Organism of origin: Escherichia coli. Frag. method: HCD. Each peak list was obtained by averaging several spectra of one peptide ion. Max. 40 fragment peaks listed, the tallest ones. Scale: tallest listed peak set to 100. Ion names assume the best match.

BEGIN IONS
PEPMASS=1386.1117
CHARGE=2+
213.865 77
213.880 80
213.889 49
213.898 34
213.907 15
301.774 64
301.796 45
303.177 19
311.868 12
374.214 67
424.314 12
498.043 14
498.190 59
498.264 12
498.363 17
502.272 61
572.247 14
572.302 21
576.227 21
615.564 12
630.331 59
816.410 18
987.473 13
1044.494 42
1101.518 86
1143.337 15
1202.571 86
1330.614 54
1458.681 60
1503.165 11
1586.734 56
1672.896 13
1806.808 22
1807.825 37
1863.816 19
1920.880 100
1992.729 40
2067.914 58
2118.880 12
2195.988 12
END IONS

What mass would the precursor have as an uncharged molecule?
Taking the proton mass 1.00728 off the m/z and then multiplying by 2 gives 2770.209 Da.

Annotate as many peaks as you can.
303.177	y2
374.214	y3
502.272	y4
576.227	b6
630.331	y5
816.410	y6
987.473	y8
1044.494	y9
1101.518	y10
1202.571	y11
1330.614	y12
1458.681	y13
1586.734	y14
1806.808	y16
1807.825	y16 M+1
1920.880	y18
2195.988	y20

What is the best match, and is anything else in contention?
MMQGGAQFGGGYQQQTGGGNWQQAQR [99%]